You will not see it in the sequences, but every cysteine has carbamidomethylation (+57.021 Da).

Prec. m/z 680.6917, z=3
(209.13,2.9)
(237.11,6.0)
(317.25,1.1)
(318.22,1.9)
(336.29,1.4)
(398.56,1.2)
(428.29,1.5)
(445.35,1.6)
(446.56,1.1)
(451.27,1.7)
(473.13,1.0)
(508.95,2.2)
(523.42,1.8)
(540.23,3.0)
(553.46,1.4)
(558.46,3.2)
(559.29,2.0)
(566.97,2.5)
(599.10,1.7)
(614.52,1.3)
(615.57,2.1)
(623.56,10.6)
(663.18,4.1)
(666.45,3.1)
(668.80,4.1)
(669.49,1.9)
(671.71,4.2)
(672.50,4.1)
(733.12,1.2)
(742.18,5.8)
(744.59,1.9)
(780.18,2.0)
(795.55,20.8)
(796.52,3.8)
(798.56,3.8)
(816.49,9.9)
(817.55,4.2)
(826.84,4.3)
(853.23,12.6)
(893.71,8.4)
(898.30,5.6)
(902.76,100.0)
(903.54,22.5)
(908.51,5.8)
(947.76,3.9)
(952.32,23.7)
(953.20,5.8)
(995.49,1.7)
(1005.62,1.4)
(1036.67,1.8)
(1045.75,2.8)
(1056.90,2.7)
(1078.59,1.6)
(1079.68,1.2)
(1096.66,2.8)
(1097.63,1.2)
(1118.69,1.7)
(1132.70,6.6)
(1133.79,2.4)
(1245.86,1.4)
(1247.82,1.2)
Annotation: 558.46 (y5), 816.49 (y7), 1045.75 (y9), 1132.70 (y10), 566.97 (y10^2), 623.56 (y11^2), 853.23 (y15^2), 902.76 (y16^2), 952.32 (y17^2), 237.11 (b2), 666.45 (b6), 908.51 (b8), 1096.66 (b10), 742.18 (b13^2), 898.30 (b16^2), 947.76 (b17^2), 893.71 (y16-H2O^2), 209.13 (a2), 795.55 (y14^2 or b7), 817.55 (y7 M+1), 1097.63 (b10 M+1), 1133.79 (y10 M+1)
Proposed peptides:
#1 HVVDTNEISTKEEIQAVK (confidence 99%)
Modifications: none; Error: -0.1 ppm; From protein: Hydrolase (NWMN_0584, A0A0H3K7C3); Protein positions: 167-184; Protein's organism: Staphylococcus aureus; Measured neutral mass: 2039.053 Da

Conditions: Sample organism: Staphylococcus aureus subsp. aureus str. Newman. Sample details: strain: Newman; material: cells; medium: chemically defined medium without methionine; treatment: methionine addition after methionine deprivation; dose: 10 mM methionine. Protease used: trypsin. Expect fragment mass errors of up to 0.5 m/z.